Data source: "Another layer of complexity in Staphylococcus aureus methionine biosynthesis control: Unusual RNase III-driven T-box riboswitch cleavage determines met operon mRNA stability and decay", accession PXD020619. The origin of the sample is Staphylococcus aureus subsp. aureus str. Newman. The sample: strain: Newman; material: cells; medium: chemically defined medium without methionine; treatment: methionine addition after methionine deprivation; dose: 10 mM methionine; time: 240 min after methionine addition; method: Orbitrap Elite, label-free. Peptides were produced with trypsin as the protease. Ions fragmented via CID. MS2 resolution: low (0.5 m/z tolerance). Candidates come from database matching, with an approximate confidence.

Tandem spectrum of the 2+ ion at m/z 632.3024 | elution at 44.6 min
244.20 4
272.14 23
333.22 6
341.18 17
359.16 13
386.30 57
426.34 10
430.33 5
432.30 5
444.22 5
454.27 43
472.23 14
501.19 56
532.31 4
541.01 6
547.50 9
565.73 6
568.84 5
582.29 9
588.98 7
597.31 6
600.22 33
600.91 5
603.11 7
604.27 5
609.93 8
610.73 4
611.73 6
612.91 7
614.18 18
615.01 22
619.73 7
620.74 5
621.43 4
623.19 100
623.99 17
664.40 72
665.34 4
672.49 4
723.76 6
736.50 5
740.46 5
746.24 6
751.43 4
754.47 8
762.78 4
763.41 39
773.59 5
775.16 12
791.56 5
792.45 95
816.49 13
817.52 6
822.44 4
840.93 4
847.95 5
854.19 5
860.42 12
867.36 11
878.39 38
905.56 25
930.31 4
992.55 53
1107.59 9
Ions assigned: {"386.30": "y3 +PNR", "501.19": "y4 +D", "664.40": "y5 +Y", "792.45": "y6 +Q", "905.56": "y7 +I", "992.55": "y8 +S", "1107.59": "y9 +D", "272.14": "b2 +[Carbamidomethyl]-VD", "359.16": "b3 +S", "472.23": "b4 +I", "600.22": "b5 +Q", "763.41": "b6 +Y", "878.39": "b7 +D", "341.18": "b3-18", "454.27": "b4-18", "582.29": "b5-18", "860.42": "b7-18", "244.20": "a2", "623.19": "p-18^2+", "665.34": "y5 M+1"}
Putative peptide: [Carbamidomethyl]-VDSIQYDPNR (confidence 90%)
Modified residues: carbamidomethylation on the N-terminus
Molecular formula: C53H82N16O20
Mass error: +0.9 ppm
Explained intensity: 70%
Protein: Large ribosomal subunit protein uL2 (rplB, A6QJ89)
Residues: 78-87
Species: Staphylococcus aureus
Observed mass: 1262.590 Da
Order not shown by the fragments: P8-R10